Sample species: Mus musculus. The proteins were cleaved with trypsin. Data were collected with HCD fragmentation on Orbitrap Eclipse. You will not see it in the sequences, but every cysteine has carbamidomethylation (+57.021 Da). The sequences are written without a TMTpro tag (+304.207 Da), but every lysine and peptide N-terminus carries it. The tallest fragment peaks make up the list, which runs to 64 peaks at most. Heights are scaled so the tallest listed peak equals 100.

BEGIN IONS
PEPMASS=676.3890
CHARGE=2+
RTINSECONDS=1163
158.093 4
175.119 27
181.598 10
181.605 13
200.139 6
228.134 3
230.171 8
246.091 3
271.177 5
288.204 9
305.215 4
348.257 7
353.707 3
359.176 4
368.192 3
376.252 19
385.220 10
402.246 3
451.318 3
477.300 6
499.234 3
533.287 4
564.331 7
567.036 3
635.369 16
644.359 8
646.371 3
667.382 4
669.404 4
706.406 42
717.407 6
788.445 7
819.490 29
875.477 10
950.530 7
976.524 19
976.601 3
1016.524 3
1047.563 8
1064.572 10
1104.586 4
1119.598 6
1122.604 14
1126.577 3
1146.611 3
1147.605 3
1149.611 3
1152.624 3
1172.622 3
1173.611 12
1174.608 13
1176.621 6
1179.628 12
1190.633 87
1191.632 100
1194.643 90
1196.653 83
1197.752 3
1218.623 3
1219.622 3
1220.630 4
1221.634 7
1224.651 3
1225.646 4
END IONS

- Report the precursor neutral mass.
  1350.763 Da; that is (m/z − 1.00728) times 2.

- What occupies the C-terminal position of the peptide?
  Arginine, i.e. R.

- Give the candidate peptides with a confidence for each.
  ATSAALMNIR
P(correct): 0.99

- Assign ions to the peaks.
  706.406 -> b5; 819.490 -> b6; 175.119 -> y1; 976.524 -> y9; 376.252 -> b1; 635.369 -> b4; 1064.572 -> b8; 385.220 -> y3-NH3; 875.477 -> y8; 288.204 -> y2; 788.445 -> y7; 564.331 -> b3; 348.257 -> a1; 950.530 -> b7; 717.407 -> y6; 477.300 -> b2; 271.177 -> y2-NH3; 305.215 -> whole tag; 533.287 -> y4; 667.382 -> precursor-H2O^2+; 359.176 -> int LMN; 158.093 -> y1-NH3; 402.246 -> y3; 646.371 -> y5

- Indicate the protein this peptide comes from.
  Bifunctional UDP-N-acetylglucosamine 2-epimerase/N-acetylmannosamine kinase (Gne, Q91WG8), residues 120 to 129.

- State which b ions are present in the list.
  b1, b2, b3, b4, b5, b6, b7 and b8.

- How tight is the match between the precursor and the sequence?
  Calculated m/z 676.3880 implies an error of +1.5 ppm.

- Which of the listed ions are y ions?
  y1, y2, y3, y4, y5, y6, y7, y8 and y9.